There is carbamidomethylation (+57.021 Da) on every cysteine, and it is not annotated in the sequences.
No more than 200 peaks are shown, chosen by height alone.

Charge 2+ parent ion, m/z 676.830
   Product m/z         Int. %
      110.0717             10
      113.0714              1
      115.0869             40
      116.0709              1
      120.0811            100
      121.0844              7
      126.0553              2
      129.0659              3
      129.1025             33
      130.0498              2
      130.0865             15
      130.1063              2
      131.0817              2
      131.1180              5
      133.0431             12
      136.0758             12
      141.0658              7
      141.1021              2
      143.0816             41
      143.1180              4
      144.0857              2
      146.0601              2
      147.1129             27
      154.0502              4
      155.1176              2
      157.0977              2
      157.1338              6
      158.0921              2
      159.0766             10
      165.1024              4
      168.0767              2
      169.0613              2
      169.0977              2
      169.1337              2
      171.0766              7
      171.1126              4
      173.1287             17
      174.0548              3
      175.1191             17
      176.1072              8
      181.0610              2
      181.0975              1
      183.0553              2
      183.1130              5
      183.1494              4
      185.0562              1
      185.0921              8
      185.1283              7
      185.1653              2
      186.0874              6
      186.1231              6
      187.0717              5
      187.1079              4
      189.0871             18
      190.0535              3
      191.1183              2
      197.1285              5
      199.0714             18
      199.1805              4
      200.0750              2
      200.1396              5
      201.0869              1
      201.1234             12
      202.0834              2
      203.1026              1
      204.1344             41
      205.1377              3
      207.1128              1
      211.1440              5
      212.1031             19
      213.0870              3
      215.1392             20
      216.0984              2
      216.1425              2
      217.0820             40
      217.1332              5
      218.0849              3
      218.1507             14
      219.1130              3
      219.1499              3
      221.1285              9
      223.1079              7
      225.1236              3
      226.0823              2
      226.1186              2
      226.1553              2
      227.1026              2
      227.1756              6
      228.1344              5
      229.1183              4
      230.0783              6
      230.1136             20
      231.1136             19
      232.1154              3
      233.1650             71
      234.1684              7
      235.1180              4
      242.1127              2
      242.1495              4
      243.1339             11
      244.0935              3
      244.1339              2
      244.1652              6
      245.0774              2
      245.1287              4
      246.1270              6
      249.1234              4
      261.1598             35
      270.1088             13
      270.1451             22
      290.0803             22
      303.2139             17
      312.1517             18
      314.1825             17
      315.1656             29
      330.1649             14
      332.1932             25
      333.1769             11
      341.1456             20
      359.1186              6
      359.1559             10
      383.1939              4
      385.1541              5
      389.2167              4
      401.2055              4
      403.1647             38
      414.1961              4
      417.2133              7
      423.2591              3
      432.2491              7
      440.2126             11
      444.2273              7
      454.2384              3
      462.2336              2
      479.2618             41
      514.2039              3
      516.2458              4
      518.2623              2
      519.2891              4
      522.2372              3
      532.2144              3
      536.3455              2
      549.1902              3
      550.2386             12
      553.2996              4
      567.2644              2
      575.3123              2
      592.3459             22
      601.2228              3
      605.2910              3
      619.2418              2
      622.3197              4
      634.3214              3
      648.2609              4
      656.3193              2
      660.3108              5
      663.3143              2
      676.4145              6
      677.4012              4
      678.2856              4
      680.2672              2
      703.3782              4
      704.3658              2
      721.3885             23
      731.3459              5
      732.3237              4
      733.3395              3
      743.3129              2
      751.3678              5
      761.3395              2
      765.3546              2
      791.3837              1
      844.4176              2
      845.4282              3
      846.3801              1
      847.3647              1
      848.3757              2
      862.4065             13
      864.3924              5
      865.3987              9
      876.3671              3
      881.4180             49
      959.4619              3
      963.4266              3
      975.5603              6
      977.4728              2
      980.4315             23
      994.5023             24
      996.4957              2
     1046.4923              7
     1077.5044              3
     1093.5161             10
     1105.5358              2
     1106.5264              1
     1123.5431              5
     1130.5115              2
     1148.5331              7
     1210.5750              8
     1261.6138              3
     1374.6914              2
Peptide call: AASELCELFQGK (99%)
Elemental formula: C58H93N15O20S
Calculated monoisotopic mass: 1351.6442 Da
Matched intensity: 43%
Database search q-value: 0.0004
Measured neutral mass: 1351.645 Da
Order not fixed by the main ion series: none
Ions assigned:
a2 115.09
imm(F) 120.08
imm(F) 13C 121.08
y1-H2O 129.10
y1-NH3 130.09
y1-H2O 13C 130.11
imm(C(cam)) 133.04
b2 143.08
b2 13C 144.09
y1 147.11
y2-H2O 186.12
y2-NH3 187.11
y2 204.13
y2 13C 205.14
b3-H2O 212.10
b3 230.11
y3-H2O 314.18
y3-NH3 315.17
internal SEL 330.16
y3 332.19
b4-H2O 341.15
b4 359.16
internal ELC-H2O 385.15
internal LFQ 389.22
internal ASEL 401.21
internal ELC 403.16
y4-NH3 462.23
y4 479.26
internal LCEL 516.25
internal ELFQ 518.26
y5 592.35
y6-H2O 703.38
y6-NH3 704.37
y6 721.39
y7-NH3 864.39
y7 881.42
y8-NH3 977.47
y8 994.50
y9-H2O 1105.54
y9 1123.54
y10 1210.58

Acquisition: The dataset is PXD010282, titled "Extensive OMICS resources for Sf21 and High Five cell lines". Species in the dataset: Spodoptera frugiperda and Trichoplusia ni. The sample: strain: Sf21; material: cells; extract: tryptic peptides, high pH reversed-phase prefractionated; method: MaxQuant Andromeda peak list, HCD FTMS. Enzyme used for proteolysis: trypsin. Fragment m/z values are singly charged equivalents where a charge could be assigned, and as recorded otherwise.